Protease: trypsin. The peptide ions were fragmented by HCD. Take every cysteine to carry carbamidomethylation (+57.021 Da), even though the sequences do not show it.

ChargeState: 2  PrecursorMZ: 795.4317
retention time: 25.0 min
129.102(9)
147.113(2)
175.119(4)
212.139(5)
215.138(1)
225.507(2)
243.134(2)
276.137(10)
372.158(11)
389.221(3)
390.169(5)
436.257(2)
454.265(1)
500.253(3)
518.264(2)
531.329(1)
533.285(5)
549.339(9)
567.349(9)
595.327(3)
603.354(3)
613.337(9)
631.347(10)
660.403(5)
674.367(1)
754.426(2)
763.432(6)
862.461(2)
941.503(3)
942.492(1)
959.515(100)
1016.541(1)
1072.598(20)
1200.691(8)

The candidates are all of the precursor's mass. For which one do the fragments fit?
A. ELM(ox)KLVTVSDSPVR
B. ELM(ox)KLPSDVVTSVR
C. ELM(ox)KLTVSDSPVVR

B fits best. Ion matches (b and y): 9 for A, 11 for B and 9 for C.

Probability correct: 99%
Identified fragments: 175.12 (y1), 215.14 (a2), 243.13 (b2), 276.14 (int M(ox)K), 372.16 (b3-H2O), 389.22 (int LM(ox)K), 390.17 (b3), 454.27 (b4-CH4SO), 500.25 (b4-H2O), 518.26 (b4), 567.35 (b5-CH4SO), 603.35 (a5), 613.34 (b5-H2O), 631.35 (b5), 660.40 (y6), 674.37 (y12++), 763.43 (prec-CH4SO++), 862.46 (y8), 941.50 (y9-H2O), 942.49 (y9-NH3), 959.52 (y9), 1072.60 (y10), 1200.69 (y11)